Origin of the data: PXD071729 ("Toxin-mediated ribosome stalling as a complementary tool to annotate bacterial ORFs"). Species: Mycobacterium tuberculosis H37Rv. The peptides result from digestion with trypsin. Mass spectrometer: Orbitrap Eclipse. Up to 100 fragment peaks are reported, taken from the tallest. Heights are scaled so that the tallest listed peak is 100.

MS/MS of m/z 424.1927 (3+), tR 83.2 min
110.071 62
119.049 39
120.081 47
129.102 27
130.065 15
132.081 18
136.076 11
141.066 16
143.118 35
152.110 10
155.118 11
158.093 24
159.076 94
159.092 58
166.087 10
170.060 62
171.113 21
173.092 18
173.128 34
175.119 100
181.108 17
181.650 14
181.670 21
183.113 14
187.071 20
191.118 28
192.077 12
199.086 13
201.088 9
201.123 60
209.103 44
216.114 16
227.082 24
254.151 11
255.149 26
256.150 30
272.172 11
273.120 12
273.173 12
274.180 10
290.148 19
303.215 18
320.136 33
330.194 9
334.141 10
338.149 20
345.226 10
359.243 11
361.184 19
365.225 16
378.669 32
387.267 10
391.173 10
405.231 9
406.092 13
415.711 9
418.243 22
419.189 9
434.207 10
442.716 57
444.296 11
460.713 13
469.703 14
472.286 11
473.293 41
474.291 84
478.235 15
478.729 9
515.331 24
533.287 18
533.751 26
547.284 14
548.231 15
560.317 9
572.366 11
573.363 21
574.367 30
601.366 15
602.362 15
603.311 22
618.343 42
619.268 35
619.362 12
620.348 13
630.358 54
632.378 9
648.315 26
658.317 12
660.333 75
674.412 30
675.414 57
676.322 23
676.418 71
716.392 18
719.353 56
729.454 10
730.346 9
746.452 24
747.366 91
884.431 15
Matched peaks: 110.07 = imm(H); 129.10 = y(1)-18; 152.11 = y(2)^2; 159.08 = a(2); 187.07 = b(2); 303.22 = y(2); 418.24 = y(3); 434.21 = y(7)-17^2; 442.72 = y(7)^2; 478.24 = y(8)^2; 533.75 = y(9)-18^2; 547.28 = y(4); 658.32 = y(5)-18; 676.32 = y(5); 730.35 = y(6)-17; 747.37 = y(6); 884.43 = y(7)
Best match: DAEAHAEEDRK
Posterior probability: 0.99
Runners-up: none close
Mods: none; Formula: C50H79N17O22; Monoisotopic mass: 1269.5586 Da; Mass error: -1.8 ppm; Taxon: Mycobacterium tuberculosis; Neutral mass: 1269.556 Da